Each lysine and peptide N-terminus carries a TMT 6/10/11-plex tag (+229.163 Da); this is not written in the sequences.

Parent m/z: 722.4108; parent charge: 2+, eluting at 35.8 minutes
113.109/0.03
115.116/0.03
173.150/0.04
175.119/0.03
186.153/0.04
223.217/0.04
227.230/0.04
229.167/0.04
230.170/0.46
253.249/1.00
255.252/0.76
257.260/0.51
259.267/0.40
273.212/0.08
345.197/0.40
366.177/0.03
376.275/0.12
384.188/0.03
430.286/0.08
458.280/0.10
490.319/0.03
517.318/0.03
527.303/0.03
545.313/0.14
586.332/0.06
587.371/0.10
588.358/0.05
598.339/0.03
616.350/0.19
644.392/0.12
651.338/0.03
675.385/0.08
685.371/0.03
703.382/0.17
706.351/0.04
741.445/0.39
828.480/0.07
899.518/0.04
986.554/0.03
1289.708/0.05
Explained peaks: 376.28: y1 +K | 490.32: y2 +N | 587.37: y3 +P | 644.39: y4 +G | 741.45: y5 +P | 828.48: y6 +S | 899.52: y7 +A | 986.55: y8 +S | 345.20: b1 +D | 458.28: b2 +I | 545.31: b3 +S | 616.35: b4 +A | 703.38: b5 +S | 527.30: b3-18 | 598.34: b4-18 | 685.37: b5-18 | 430.29: a2 | 517.32: a3 | 588.36: a4 | 675.39: a5 | 366.18: internal-PGPN | 230.17: tag ion
Proposed sequence: DISASPGPNK 90%
Intensity explained: 45%
From protein: Alpha-dioxygenase PIOX (alphaDOX1, Q5GQ66)
Residues: 404-413
Species: Pisum sativum
Observed mass: 1442.807 Da
Order taken from the database: none

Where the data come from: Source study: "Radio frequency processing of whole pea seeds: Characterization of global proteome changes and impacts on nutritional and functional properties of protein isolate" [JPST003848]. organism=Lathyrus oleraceus subsp. oleraceus. Sample details: material: seed protein isolate. The digest was prepared with trypsin. Instrument of acquisition: Q Exactive.